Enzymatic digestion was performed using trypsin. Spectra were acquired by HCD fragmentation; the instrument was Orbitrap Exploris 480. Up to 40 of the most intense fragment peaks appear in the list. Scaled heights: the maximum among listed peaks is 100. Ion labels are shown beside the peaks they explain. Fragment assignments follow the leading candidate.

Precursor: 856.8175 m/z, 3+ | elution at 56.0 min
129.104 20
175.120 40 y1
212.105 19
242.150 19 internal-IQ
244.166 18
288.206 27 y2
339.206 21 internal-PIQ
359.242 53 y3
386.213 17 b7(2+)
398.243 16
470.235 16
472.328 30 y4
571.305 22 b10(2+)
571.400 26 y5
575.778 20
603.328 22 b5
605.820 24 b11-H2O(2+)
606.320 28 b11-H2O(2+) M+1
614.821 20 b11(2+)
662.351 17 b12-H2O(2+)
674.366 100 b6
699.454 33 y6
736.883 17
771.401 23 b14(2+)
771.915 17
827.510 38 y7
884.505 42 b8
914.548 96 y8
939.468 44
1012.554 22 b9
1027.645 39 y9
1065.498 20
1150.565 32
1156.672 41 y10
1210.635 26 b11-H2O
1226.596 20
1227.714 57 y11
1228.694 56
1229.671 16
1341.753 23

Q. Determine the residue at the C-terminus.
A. R, that is, arginine.

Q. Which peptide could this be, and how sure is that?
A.
- FRDALAPIQESIAELSQQVLALR (very strong)

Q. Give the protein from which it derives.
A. Mechanosensitive ion channel protein (C3Y92_04125, A0A4P6HH79, Solidesulfovibrio carbinolicus), residues 148 to 170.

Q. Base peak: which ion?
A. At m/z 674.366: b6, corresponding to the first 6 residues (FRDALA), charge 1+.